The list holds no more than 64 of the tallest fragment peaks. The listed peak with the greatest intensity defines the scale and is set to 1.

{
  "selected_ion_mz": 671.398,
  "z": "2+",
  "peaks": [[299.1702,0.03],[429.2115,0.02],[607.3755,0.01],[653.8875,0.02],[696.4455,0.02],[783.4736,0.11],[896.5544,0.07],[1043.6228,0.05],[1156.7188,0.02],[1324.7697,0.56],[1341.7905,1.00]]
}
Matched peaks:
* 696.45 = y5
* 783.47 = y6 +S
* 896.55 = y7 +L
* 1043.62 = y8 +F
* 1156.72 = y9 +L
* 607.38 = y10(2+) +G
* 299.17 = b3 +QGL
* 429.21 = b4-NH3
* 1341.79 = prec
Leading candidate: QGLFLSK(+86.04)VVHK - favoured, 80%
Observed mass: 1340.781 Da

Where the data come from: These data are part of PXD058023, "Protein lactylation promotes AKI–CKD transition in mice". Organism: Mus musculus. Sample conditions: material: kidney. The sample was digested using trypsin. The instrument in this experiment was timsTOF Pro. Where isotope peaks gave a fragment's charge, it was converted to its singly charged m/z.